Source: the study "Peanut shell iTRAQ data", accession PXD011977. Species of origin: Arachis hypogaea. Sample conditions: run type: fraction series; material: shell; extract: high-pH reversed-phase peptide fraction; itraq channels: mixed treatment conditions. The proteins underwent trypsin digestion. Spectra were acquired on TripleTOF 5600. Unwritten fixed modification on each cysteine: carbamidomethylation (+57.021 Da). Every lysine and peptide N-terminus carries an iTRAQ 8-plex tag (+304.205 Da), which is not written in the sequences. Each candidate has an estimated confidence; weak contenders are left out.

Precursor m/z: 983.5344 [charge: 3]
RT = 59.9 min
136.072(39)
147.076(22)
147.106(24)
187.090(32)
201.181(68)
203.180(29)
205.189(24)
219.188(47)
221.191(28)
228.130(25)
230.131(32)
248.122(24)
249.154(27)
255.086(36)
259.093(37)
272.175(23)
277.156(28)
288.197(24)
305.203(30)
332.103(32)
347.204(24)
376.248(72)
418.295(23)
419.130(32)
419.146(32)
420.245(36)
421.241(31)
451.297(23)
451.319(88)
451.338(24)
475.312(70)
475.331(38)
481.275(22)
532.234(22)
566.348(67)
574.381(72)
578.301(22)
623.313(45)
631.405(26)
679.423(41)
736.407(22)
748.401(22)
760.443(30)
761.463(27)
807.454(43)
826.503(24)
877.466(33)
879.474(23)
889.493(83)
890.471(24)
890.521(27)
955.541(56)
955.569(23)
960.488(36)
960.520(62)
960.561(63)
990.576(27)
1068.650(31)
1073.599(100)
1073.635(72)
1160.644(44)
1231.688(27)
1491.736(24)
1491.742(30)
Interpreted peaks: 376.248 (b1); 451.319 (y1); 475.312 (b2); 566.348 (y2); 574.381 (b3); 631.405 (b4); 679.423 (y3); 760.443 (b5); 826.503 (y4); 889.493 (b6); 955.541 (y5); 960.520 (b7); 1073.599 (b8); 1160.644 (b9); 1231.688 (y7); 1491.742 (b12)
Ranked matches:
  AVVGEEALSSEDLLYLEFLDK - near certain
Precursor mass error: -2.6 ppm; Share of listed intensity explained: 37%; Cleavages seen: 16 of 20; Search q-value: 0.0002; Precursor neutral mass: 2947.581 Da; Stretches of unproven order: S10-D12, Y15-L16